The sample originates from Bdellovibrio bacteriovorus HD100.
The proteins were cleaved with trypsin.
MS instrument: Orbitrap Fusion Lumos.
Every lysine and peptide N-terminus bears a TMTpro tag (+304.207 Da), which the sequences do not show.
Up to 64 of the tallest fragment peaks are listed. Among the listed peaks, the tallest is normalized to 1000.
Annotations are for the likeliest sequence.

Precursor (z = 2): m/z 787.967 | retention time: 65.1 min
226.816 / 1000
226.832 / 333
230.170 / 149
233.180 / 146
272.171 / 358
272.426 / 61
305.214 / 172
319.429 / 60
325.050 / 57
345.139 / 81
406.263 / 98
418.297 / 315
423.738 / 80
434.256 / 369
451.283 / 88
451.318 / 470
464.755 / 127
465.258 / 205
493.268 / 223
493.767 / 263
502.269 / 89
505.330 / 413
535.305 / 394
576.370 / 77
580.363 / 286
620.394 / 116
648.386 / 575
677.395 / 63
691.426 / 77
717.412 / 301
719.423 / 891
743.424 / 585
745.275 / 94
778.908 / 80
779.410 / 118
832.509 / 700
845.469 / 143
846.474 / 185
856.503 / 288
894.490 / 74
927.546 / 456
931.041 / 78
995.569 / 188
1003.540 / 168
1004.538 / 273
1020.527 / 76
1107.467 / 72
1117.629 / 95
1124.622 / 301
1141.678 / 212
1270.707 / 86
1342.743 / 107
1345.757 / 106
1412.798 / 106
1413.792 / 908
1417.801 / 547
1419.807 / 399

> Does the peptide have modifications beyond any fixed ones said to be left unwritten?
Negative.

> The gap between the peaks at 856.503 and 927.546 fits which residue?
Taking the difference yields 71.043, in agreement with alanine (A), residue mass 71.037.

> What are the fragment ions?
y1 = 451.318, y2 = 580.363, y3 = 743.424, y4 = 856.503, y5 = 927.546, y7 = 1141.678, b1 = 434.256, b2 = 535.305, b3 = 648.386, b4 = 719.423, b5 = 832.509, b6 = 995.569, b7 = 1124.622, a1 = 406.263, a3 = 620.394, a4 = 691.426, cleaved tag = 305.214

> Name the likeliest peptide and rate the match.
ETIALYEK
Certainty: 99%
Other possibilities: none in contention

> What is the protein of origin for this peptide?
Sensory/regulatory protein RpfC (Bd3430, Q6MHV5), residues 37 to 44.

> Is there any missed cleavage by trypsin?
No.

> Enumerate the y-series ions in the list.
y1, y2, y3, y4, y5 and y7.